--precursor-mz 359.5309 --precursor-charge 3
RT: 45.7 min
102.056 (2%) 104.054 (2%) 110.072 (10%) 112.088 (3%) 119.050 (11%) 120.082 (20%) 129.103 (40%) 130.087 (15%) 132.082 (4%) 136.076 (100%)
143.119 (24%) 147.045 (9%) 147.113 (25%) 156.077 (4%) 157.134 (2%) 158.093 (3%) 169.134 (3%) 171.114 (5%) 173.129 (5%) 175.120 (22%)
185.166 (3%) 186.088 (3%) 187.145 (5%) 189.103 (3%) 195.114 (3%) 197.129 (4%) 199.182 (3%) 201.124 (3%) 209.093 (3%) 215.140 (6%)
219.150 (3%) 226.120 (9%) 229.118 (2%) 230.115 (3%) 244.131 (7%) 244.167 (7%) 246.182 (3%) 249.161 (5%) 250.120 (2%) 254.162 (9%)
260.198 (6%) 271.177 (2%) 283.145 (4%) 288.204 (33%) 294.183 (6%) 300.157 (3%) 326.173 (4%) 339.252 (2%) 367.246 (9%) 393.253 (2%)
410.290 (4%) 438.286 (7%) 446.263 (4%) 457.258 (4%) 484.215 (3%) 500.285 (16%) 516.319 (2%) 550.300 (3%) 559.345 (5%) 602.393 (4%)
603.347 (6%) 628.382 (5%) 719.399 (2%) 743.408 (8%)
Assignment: YGIDKPDLR
How sure: secure
Chemical formula: C48H77N13O15
Error: +4.3 ppm
Bonds covered: 6 of 8
Protein: Aspartate--tRNA ligase (CAALFM_C104030WA, A0A1D8PD81)
Species: Candida albicans
Precursor neutral mass: 1075.571 Da
Annotation:
  112.088 imm(R-NH3)
  136.076 imm(Y)
  158.093 y(1)-NH3
  175.120 y(1)
  271.177 y(2)-NH3
  288.204 y(2)
  326.173 internal PDL
  457.258 y(8)(2+)
  500.285 y(4)
  628.382 y(5)
  743.408 y(6)

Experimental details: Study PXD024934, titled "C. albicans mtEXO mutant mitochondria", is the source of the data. Species: Candida albicans. Conditions of this sample: material: isolated mitochondria; extract: FASP trypsin digest. The protease here was trypsin. Note that the data were acquired on LTQ Orbitrap Elite with HCD fragmentation.